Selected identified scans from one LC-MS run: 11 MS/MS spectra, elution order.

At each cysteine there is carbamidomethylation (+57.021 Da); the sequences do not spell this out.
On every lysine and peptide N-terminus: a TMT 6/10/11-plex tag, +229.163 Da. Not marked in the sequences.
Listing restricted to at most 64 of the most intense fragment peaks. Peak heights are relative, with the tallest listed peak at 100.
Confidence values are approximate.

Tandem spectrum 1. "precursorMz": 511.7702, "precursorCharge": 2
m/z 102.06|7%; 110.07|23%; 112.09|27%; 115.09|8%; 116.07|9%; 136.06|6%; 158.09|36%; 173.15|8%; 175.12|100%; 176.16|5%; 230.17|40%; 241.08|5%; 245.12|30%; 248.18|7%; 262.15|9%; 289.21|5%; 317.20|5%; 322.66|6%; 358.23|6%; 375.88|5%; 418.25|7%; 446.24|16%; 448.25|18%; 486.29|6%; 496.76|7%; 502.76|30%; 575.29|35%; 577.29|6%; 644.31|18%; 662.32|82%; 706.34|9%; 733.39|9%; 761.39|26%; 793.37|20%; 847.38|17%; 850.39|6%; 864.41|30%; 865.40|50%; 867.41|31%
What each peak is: {"y1": 175.12, "b4": 662.32, "cleaved tag": 230.17, "y1-NH3": 158.09, "b3": 575.29, "parent-H2O 2+": 502.76, "y2-NH3": 245.12, "imm. R-NH3": 112.09, "b5": 761.39, "y4": 448.25, "b4-H2O": 644.31, "b2": 446.24, "a5": 733.39, "y2": 262.15, "y6": 706.34, "a2": 418.25, "imm. E": 102.06, "y5": 577.29, "a1": 289.21, "b1": 317.20}
Interpretation: SEESVSR - 99%
Modifications: only the fixed ones | Elemental formula: C38[13C]4H72N11[15N]O17 | Neutral mass: 1021.526 Da

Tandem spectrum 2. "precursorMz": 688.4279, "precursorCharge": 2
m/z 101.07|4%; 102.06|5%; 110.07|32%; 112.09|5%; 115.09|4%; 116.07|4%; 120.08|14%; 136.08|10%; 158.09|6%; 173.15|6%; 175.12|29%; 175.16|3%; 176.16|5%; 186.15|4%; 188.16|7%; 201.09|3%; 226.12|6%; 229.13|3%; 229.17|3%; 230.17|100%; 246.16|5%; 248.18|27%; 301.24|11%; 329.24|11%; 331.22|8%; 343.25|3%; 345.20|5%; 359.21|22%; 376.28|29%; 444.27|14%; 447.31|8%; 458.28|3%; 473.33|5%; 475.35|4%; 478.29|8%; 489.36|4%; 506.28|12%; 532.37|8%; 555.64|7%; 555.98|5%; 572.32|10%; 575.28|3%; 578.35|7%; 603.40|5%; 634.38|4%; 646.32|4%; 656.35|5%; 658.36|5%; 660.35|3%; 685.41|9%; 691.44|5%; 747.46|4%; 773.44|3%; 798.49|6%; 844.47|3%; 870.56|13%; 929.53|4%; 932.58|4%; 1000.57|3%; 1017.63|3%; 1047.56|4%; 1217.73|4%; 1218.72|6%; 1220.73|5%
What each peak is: {"cleaved tag": 230.17, "y1": 376.28, "b1": 359.21, "imm. F": 120.08, "y7": 870.56, "b2": 506.28, "y3": 532.37, "a1": 331.22, "a2": 478.29, "y4": 603.40, "imm. E": 102.06, "y2": 475.35, "b8": 1000.57, "y8": 1017.63, "b4": 660.35, "b5": 773.44, "b6": 844.47}
Interpretation: EFPGLAGVK - 90%
Modifications: only the fixed ones | Elemental formula: C59[13C]8H108N12[15N]2O16 | Neutral mass: 1374.841 Da
Probable co-eluting peptide: VDQIIMAK, charge 2, m/z 688.42; its peaks: b2 444.27, y2 447.31, b3 572.32, y3 578.35, b4 685.41, y4 691.44, b5 798.49, b6 929.53, y6 932.58

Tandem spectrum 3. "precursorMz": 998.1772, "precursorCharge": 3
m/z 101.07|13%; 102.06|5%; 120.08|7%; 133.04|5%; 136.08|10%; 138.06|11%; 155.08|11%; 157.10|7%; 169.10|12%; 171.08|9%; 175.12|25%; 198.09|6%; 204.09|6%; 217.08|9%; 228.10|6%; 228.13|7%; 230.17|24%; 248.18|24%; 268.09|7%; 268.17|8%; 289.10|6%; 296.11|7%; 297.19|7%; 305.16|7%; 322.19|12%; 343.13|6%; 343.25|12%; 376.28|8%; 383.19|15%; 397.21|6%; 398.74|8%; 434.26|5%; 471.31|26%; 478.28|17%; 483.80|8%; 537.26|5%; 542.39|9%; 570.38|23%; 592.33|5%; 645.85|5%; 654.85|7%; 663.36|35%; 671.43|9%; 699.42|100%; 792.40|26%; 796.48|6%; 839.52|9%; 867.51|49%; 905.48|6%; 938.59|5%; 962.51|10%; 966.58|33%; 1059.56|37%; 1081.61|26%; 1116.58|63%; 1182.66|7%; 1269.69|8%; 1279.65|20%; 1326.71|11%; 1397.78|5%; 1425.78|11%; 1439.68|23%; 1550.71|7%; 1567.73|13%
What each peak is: {"b4": 699.42, "y11": 1116.58, "b6": 867.51, "y10": 1059.56, "y6": 663.36, "b7": 966.58, "b8": 1081.61, "y7": 792.40, "b2": 471.31, "y1": 175.12, "cleaved tag": 230.17, "b3": 570.38, "y13": 1439.68, "y12": 1279.65, "y4": 478.28, "internal PAVD": 383.19, "y14": 1567.73, "imm. Q": 101.07, "internal PA": 169.10, "y2": 322.19, "b1": 343.25, "b12": 1425.78, "b11": 1326.71, "internal GP": 155.08, "imm. Y": 136.08, "y9": 962.51, "internal DT": 217.08, "a4": 671.43, "a6": 839.52, "a3": 542.39, "b10": 1269.69, "internal PAV": 268.17, "imm. F": 120.08, "internal GV": 157.10, "y14-NH3": 1550.71, "b9": 1182.66, "internal QV": 228.13, "y2-NH3": 305.16, "y8": 905.48, "internal VEPA": 397.21, "b5": 796.48, "internal QC": 289.10, "imm. E": 102.06, "imm. C(cam)": 133.04, "a12": 1397.78, "a7": 938.59}
Interpretation: LQVEPAVDTSGVQCYGPGIEGQGVFR - 99%
Modifications: only the fixed ones | Elemental formula: C128[13C]4H207N34[15N]O42S | Neutral mass: 2991.510 Da

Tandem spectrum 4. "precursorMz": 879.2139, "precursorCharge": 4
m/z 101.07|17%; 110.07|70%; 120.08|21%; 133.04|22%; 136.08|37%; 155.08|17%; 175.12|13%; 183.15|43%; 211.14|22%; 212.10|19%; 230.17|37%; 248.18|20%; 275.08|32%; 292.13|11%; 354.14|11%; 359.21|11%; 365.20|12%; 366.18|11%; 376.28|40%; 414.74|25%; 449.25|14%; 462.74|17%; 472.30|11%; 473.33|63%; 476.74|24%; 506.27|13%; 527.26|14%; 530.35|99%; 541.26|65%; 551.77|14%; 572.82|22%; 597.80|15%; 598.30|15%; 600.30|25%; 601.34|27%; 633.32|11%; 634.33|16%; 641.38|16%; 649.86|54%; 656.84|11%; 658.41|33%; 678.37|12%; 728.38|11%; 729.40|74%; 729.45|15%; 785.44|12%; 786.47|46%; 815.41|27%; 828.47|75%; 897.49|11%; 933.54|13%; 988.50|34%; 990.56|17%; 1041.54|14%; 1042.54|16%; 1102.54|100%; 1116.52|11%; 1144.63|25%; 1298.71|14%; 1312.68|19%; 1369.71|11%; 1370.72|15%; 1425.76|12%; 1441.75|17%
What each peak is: {"b7": 1102.54, "y3": 530.35, "b5": 828.47, "b4": 729.40, "y2": 473.33, "y12 2+": 649.86, "y6": 786.47, "internal PI-CO": 183.15, "y1": 376.28, "cleaved tag": 230.17, "imm. Y": 136.08, "b6": 988.50, "y4": 658.41, "internal CN": 275.08, "b3": 601.34, "y10": 1144.63, "internal PI": 211.14, "y10 2+": 572.82, "imm. C(cam)": 133.04, "imm. F": 120.08, "b9": 1312.68, "internal NP": 212.10, "imm. Q": 101.07, "internal GP": 155.08, "y8": 990.56, "y4-NH3": 641.38, "y5": 729.45, "y12": 1298.71, "y7": 933.54, "y13 2+": 678.37, "b10": 1425.76, "b1": 359.21, "internal PGPGG": 366.18, "b2": 472.30, "internal YQ": 292.13}
Interpretation: ELEQVCNPIISGLYQGAGGPGPGGFGAQGPK - 99%
Modifications: only the fixed ones | Elemental formula: C150[13C]8H247N39[15N]2O47S | Neutral mass: 3512.826 Da

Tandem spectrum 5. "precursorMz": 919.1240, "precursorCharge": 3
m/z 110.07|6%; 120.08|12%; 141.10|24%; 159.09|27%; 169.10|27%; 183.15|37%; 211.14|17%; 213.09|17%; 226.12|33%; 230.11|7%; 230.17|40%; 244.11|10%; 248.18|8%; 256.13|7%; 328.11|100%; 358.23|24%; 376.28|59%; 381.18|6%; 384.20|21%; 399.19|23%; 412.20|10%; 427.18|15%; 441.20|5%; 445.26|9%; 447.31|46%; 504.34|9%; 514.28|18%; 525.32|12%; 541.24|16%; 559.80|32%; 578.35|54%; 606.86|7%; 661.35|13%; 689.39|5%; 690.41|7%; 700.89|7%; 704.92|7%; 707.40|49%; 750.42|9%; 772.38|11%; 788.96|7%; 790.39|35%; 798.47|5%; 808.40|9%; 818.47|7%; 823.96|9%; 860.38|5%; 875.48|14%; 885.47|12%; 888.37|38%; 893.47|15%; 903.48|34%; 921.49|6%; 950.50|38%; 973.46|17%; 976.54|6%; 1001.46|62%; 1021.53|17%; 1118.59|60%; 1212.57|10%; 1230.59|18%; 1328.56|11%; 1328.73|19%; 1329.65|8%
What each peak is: {"internal PDD": 328.11, "b6": 1001.46, "y8": 1118.59, "y1": 376.28, "y3": 578.35, "y4": 707.40, "y2": 447.31, "cleaved tag": 230.17, "y6": 950.50, "b5": 888.37, "internal IP-CO": 183.15, "b5-H3PO4": 790.39, "b6-H3PO4": 903.48, "internal PAG": 226.12, "y8 2+": 559.80, "imm. W": 159.09, "internal PA": 169.10, "b1": 358.23, "internal PA-CO": 141.10, "y10": 1328.73, "b9-H3PO4": 1230.59, "b3-H3PO4": 514.28, "a6": 973.46, "internal PD": 213.09, "y7": 1021.53, "internal IP": 211.14, "internal PAGWE": 541.24, "internal PDDV": 427.18, "y5": 893.47, "b4-H3PO4": 661.35, "imm. F": 120.08, "b9": 1328.56, "internal GW": 244.11, "internal PAGW": 412.20, "b2": 445.26, "b10-H3PO4": 1329.65, "a5": 860.38, "y4-H2O": 689.39, "internal IPDD": 441.20}
Interpretation: QSS[+79.9663]FEIPDDVPLPAGWEMAK - 95%
Modifications: phosphorylation on S3 | Elemental formula: C116[13C]8H190N25[15N]2O39PS | Neutral mass: 2754.350 Da

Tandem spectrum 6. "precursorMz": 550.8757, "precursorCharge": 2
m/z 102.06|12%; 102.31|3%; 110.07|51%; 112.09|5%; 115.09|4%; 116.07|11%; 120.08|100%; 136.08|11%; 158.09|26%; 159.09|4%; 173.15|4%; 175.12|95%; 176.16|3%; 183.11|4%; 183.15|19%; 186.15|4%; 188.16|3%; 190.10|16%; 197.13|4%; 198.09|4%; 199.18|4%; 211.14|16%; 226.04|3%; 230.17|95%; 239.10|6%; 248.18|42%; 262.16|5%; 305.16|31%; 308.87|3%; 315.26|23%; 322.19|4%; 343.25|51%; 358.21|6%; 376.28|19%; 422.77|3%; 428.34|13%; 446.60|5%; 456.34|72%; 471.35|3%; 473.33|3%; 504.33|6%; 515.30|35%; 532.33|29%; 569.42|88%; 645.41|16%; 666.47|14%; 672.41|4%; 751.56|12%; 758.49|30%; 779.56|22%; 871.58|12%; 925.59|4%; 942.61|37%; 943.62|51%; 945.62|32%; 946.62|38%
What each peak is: {"imm. F": 120.08, "cleaved tag": 230.17, "y1": 175.12, "b3": 569.42, "b2": 456.34, "b1": 343.25, "y4-NH3": 515.30, "y2-NH3": 305.16, "y6": 758.49, "y4": 532.33, "y1-NH3": 158.09, "a1": 315.26, "b5": 779.56, "internal LP-CO": 183.15, "y5": 645.41, "internal LP": 211.14, "b4": 666.47, "a2": 428.34, "a5": 751.56, "internal PLF": 358.21, "imm. R-NH3": 112.09, "y2": 322.19}
Interpretation: LLLPLFR - 90%; ILLPLFR - 10%
Modifications: only the fixed ones | Elemental formula: C52[13C]4H94N11[15N]O10 | Neutral mass: 1099.737 Da

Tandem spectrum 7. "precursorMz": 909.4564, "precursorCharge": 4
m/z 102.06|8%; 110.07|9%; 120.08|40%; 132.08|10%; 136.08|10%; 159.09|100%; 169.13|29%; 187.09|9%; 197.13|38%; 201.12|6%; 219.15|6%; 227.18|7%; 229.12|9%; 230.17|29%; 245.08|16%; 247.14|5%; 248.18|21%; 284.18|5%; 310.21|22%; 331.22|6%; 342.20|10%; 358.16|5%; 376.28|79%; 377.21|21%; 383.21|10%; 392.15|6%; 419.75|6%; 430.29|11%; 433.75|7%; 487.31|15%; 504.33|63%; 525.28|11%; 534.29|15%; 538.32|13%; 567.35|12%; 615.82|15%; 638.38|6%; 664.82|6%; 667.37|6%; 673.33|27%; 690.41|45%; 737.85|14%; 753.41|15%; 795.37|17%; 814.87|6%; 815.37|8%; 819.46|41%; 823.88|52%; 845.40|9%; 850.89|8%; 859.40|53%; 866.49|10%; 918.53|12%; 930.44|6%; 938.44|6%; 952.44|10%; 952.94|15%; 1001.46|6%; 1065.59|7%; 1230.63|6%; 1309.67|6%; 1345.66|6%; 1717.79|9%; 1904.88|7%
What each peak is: {"imm. W": 159.09, "y1": 376.28, "y2": 504.33, "b14 2+": 859.40, "b13 2+": 823.88, "y3": 690.41, "y4": 819.46, "imm. F": 120.08, "internal PV": 197.13, "cleaved tag": 230.17, "internal PV-CO": 169.13, "b10 2+": 673.33, "internal PVL": 310.21, "b5 2+": 377.21, "b12 2+": 795.37, "internal DE": 245.08, "b9 2+": 615.82, "b15 2+ 13C": 952.94, "b5": 753.41, "y2-NH3": 487.31, "b8 2+": 534.29, "b11 2+": 737.85, "internal PVLLD": 538.32, "y5": 918.53, "b3": 567.35, "b8-H2O 2+": 525.28, "b2": 430.29, "internal WPV": 383.21, "b15 2+": 952.44, "imm. Y": 136.08, "internal LLD": 342.20, "b6": 866.49, "internal DL": 229.12, "b14": 1717.79, "imm. H": 110.07, "imm. E": 102.06, "b13-NH3 2+": 815.37, "b6 2+": 433.75, "y6": 1065.59, "internal LL": 227.18, "b10-NH3 2+": 664.82, "internal PVLLDE": 667.37, "b1": 331.22, "b4": 638.38, "internal DEF": 392.15, "internal LS": 201.12, "y8": 1309.67, "b10": 1345.66, "b9": 1230.63, "internal FV-CO": 219.15, "b13-H2O 2+": 814.87, "b3 2+": 284.18, "internal LDE": 358.16, "internal FV": 247.14}
Interpretation: TVHADLSNYDEDGAWPVLLDEFVEWQK - 99%
Modifications: only the fixed ones | Elemental formula: C161[13C]8H246N36[15N]2O51 | Neutral mass: 3633.796 Da

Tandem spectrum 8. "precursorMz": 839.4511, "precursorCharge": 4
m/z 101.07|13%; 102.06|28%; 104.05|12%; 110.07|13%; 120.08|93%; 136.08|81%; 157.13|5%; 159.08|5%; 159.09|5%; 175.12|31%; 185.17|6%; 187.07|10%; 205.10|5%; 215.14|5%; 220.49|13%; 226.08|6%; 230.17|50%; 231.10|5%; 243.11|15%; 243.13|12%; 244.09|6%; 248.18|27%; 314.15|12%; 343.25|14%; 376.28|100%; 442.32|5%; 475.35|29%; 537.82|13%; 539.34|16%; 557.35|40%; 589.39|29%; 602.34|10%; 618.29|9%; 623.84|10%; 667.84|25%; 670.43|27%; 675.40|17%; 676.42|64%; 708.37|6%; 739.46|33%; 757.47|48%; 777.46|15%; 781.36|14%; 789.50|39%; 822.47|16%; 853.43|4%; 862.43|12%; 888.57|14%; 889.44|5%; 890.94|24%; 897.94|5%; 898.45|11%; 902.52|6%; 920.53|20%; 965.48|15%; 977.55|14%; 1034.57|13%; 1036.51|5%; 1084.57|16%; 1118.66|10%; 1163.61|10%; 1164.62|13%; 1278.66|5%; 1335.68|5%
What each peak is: {"y1": 376.28, "imm. F": 120.08, "imm. Y": 136.08, "y4": 676.42, "cleaved tag": 230.17, "b5": 757.47, "b3": 557.35, "y5": 789.50, "b5-H2O": 739.46, "y2": 475.35, "y3": 589.39, "imm. E": 102.06, "b4": 670.43, "b6": 920.53, "b3-H2O": 539.34, "internal NQ": 243.11, "y6": 888.57, "b1": 343.25, "b7": 977.55, "b9 13C": 1164.62, "b8": 1034.57, "imm. Q": 101.07, "internal IE": 243.13, "internal NQA": 314.15, "b9": 1163.61, "y8": 1118.66, "internal GE": 187.07, "internal EN": 244.09, "internal EN-H2O": 226.08, "b6-H2O": 902.52, "internal TE": 231.10, "internal IE-CO": 215.14, "b2": 442.32, "internal GF": 205.10, "internal GE-CO": 159.08}
Interpretation: LVDISYGGENGFNQAIELSTEVLSNVK - 99%
Modifications: only the fixed ones | Elemental formula: C143[13C]8H242N34[15N]2O49 | Neutral mass: 3353.775 Da

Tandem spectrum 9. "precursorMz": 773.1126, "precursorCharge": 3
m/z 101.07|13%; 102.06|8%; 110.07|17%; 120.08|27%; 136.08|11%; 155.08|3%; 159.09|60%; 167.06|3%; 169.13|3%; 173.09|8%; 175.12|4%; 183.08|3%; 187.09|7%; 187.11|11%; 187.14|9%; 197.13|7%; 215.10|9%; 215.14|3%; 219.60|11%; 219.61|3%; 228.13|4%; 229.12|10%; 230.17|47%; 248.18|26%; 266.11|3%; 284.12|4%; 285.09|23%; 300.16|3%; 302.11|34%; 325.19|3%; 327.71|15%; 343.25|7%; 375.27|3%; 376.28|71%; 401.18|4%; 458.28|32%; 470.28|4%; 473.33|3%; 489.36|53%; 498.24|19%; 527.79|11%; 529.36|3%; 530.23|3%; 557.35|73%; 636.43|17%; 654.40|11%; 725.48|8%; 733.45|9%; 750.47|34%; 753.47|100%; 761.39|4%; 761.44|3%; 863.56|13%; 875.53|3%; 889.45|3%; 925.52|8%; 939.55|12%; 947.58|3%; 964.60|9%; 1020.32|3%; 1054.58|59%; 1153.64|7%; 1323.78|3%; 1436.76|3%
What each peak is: {"b5": 753.47, "b3": 557.35, "y1": 376.28, "imm. W": 159.09, "b7": 1054.58, "y2": 489.36, "cleaved tag": 230.17, "internal WD": 302.11, "y4": 750.47, "b2": 458.28, "imm. F": 120.08, "internal PVWD": 498.24, "y3": 636.43, "y5": 863.56, "b6": 939.55, "internal DV-CO": 187.11, "b4": 654.40, "internal VE": 229.12, "y6": 964.60, "y4-NH3": 733.45, "internal DV": 215.10, "internal TL-CO": 187.14, "a5": 725.48, "imm. E": 102.06, "internal AT": 173.09, "b8": 1153.64, "internal VP": 197.13, "b1": 343.25, "internal LN": 228.13, "internal VWD": 401.18, "a3": 529.36, "internal VP-CO": 169.13, "internal VEA": 300.16, "internal WDVE": 530.23, "internal TL": 215.14, "b11-H2O": 1436.76, "internal AT-H2O": 155.08, "y6-NH3": 947.58}
Interpretation: LDVPVWDVEATLNFLK - 99%
Modifications: only the fixed ones | Elemental formula: C104[13C]8H175N21[15N]2O29 | Neutral mass: 2316.316 Da

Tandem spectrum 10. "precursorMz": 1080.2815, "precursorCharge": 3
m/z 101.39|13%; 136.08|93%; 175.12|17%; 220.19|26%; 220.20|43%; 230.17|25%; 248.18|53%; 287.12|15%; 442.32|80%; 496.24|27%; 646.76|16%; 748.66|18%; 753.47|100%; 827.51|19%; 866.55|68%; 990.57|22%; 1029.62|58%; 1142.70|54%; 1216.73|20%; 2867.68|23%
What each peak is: {"b5": 753.47, "imm. Y": 136.08, "b2": 442.32, "b6": 866.55, "b7": 1029.62, "b8": 1142.70, "internal PPTAE": 496.24, "cleaved tag": 230.17, "y8": 990.57, "y10": 1216.73, "y7": 827.51, "y1": 175.12}
Interpretation: IVPVDIYIPGCPPTAEALLYGILQLQR - 90%
Modifications: only the fixed ones | Elemental formula: C148[13C]4H245N34[15N]O40S | Neutral mass: 3237.823 Da

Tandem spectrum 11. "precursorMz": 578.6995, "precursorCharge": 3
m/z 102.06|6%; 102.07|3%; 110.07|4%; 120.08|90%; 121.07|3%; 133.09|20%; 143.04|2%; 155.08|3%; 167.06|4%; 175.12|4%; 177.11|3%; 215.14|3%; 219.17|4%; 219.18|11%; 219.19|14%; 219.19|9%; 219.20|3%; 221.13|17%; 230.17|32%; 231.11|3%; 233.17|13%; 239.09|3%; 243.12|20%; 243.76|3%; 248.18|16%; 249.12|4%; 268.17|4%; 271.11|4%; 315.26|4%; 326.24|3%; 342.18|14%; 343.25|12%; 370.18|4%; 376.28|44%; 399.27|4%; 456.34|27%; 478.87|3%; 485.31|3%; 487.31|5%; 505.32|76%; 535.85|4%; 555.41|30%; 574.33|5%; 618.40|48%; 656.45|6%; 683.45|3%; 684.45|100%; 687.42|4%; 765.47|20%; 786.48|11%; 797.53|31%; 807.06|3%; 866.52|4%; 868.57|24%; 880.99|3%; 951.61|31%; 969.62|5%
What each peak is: {"b4": 684.45, "imm. F": 120.08, "y2": 505.32, "y3": 618.40, "y1": 376.28, "cleaved tag": 230.17, "b5": 797.53, "b7-H2O": 951.61, "b3": 555.41, "b2": 456.34, "b6": 868.57, "y4": 765.47, "internal TF-CO": 221.13, "b1": 343.25, "imm. E": 102.06, "a4": 656.45, "b7": 969.62, "y2-H2O": 487.31, "a1": 315.26, "internal TF": 249.12, "y5": 866.52, "y10-H2O 2+": 687.42, "internal TF-H2O": 231.11}
Interpretation: ILVELATFLEK - 99%
Modifications: only the fixed ones | Elemental formula: C77[13C]8H142N14[15N]2O21 | Neutral mass: 1733.077 Da

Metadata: The sample comes from Homo sapiens. Digestion was done with trypsin. Fragmented using HCD.